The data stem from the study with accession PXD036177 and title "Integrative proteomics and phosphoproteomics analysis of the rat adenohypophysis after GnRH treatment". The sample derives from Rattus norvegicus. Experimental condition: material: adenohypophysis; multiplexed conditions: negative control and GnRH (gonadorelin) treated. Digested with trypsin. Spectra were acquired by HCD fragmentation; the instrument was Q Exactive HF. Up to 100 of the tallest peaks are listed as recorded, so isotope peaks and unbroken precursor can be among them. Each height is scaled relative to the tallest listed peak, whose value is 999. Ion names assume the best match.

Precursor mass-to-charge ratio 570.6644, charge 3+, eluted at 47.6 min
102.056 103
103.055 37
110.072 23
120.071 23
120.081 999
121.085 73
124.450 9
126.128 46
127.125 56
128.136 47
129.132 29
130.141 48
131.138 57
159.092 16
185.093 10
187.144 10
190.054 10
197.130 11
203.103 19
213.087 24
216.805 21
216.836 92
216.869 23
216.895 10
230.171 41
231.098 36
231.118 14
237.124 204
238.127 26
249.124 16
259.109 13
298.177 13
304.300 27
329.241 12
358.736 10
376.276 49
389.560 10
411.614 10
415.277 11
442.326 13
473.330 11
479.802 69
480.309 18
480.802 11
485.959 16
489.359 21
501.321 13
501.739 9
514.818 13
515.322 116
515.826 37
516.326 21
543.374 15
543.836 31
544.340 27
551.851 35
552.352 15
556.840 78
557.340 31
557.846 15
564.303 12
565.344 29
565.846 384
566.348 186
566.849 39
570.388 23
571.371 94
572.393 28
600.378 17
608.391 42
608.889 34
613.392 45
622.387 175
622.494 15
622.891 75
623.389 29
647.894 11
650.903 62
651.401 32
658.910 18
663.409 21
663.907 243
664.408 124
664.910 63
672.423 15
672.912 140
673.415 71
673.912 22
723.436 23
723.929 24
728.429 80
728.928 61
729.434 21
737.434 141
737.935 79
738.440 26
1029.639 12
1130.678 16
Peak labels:
mz,ion
237.124,y2+ +FA
358.736,b2++ +[+229.1629]-EK[+229.1629]
415.277,b3++ +L
479.802,b4++ +E
1029.639,b5+ +A
515.322,b5++
1130.678,b6+ +T
565.846,b6++
622.387,b7++ +I
672.912,b8++ +T
737.434,b9++ +E
556.840,b6-H2O++
663.907,b8-H2O++
728.429,b9-H2O++
203.103,int(TE-CO)
213.087,int(TE-H2O)
231.098,int(TE)
102.056,Imm-E
120.081,Imm-F
230.171,cleaved tag
126.128,reporter ion
127.125,reporter ion
128.136,reporter ion
129.132,reporter ion
130.141,reporter ion
131.138,reporter ion
121.085,Imm-F isotope
238.127,y2+ isotope
480.309,b4++ isotope
515.826,b5++ isotope
516.326,b5++ 2nd isotope
557.340,b6-H2O++ isotope
557.846,b6-H2O++ 2nd isotope
566.348,b6++ isotope
566.849,b6++ 2nd isotope
622.891,b7++ isotope
623.389,b7++ 2nd isotope
664.408,b8-H2O++ isotope
664.910,b8-H2O++ 2nd isotope
673.415,b8++ isotope
673.912,b8++ 2nd isotope
728.928,b9-H2O++ isotope
729.434,b9-H2O++ 2nd isotope
737.935,b9++ isotope
738.440,b9++ 2nd isotope
First choice: [+229.1629]-EK[+229.1629]LEATITEFA
Match confidence: 99%
Next best: none found
PTMs: a TMT 6/10/11-plex tag on the N-terminus and a TMT 6/10/11-plex tag on K2 | Precursor mass error: +3.5 ppm | Matched intensity: 77% | Precursor neutral mass: 1708.971 Da